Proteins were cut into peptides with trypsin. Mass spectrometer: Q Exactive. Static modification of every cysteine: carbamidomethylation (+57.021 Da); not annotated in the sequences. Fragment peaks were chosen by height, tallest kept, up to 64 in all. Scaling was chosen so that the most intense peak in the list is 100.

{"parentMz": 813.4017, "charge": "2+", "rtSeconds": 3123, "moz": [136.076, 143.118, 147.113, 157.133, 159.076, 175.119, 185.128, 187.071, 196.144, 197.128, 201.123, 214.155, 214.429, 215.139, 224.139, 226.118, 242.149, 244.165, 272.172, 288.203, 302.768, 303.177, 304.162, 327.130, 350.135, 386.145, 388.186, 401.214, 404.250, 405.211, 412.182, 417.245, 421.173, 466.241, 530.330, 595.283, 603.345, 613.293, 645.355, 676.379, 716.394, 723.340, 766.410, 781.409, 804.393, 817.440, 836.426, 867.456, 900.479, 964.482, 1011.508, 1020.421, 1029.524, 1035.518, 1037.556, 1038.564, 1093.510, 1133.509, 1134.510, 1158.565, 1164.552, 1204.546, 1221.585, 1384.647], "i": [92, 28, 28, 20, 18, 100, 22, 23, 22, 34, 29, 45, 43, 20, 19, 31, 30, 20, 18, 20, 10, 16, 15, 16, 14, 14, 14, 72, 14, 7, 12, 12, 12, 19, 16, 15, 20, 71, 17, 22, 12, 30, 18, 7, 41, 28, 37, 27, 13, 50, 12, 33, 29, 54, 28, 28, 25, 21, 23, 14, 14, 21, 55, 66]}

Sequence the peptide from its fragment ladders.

The 2+ precursor at m/z 813.4017 corresponds to a neutral mass of 1624.789 Da.

y ladder, read from the C-terminal end, beginning with water plus a proton (19.018):
y1 175.119: +156.101 = R
y ion 303.177: +128.058 = a gap (could be Q, or A + G, in either order)
y ion 466.241: +163.064 = Y
y ion 595.283: +129.042 = E
y ion 723.340: +128.057 = Q
y ion 836.426: +113.086 = L/I
y ion 964.482: +128.056 = Q
y ion 1035.518: +71.036 = A
y ion 1164.552: +129.034 = E
y ion 1221.585: +57.033 = G
y ion 1384.647: +163.062 = Y
End of the y ladder to MH+: 241.15 = a gap (could be L/I + Q, in either order)

b ladder as read from the N-terminus, with a proton (1.007) as the base:
b2 242.149: +241.142 = a gap (could be L/I + Q, in either order)
b3 405.211: +163.062 = Y

Partial sequence: [241.142 Da]YGEAQLQEY[128.058 Da]R. Each L may be isoleucine.

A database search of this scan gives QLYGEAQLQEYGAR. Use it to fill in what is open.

241.142 = QL (calculated 241.143)
128.058 = GA (calculated 128.059)
The peptide's calculated mass is 1624.785 Da.

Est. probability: 99%
Ions assigned:
immonium Y 136.076
GE-CO internal 159.076
y1 175.119
GE internal 187.071
a2 214.155
b2-H2O 224.139
b2 242.149
y3 303.177
YGE internal 350.135
b3-NH3 388.186
b3 405.211
QEY internal 421.173
y4 466.241
y5 595.283
y6 723.340
p-H2O++ 804.393
y7 836.426
y8 964.482
y9 1035.518
y10 1164.552
y11 1221.585
y12 1384.647
Likely also present: NDPQGEKNTEDGIGLTYAQGLSK/3 at m/z 812.40, with y1 147.113, b3 327.130, y4 404.250, y6 603.345, y7 766.410, y8 867.456, y10 1037.556